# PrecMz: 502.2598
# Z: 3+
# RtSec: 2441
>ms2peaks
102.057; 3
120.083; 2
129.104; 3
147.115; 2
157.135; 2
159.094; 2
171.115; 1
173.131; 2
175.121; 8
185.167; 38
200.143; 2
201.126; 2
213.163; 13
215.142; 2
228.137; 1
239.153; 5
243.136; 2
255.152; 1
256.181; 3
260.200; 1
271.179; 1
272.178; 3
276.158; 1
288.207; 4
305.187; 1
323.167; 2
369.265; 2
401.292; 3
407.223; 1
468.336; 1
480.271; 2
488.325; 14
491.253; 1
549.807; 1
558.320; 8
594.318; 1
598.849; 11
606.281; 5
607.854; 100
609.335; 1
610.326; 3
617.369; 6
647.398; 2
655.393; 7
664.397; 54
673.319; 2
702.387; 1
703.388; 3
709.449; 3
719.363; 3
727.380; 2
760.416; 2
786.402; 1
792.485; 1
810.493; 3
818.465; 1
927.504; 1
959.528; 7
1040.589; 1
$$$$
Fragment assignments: 606.281 (y6), 102.057 (imm(E)), 129.104 (y1-H2O), 719.363 (y7), 673.319 (b6), 120.083 (imm(F)), 147.115 (y1), 305.187 (y3), 491.253 (y5), 786.402 (b7)
Ranked matches:
  FGHM[Oxidation]ALIIN[Deamidated]GETGK: 0.80
Observed mass: 1503.758 Da

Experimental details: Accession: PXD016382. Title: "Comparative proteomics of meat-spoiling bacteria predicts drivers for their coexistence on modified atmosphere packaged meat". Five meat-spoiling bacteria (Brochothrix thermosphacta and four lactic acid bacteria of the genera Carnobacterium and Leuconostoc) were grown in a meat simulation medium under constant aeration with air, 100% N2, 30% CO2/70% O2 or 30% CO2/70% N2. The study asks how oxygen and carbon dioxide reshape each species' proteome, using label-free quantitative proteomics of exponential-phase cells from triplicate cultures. Sample conditions: material: bacterial cells; medium: meat simulation medium; time: exponential growth phase. The protein sample was treated with trypsin for digestion. MS/MS on Q Exactive HF-X, fragmentation by HCD.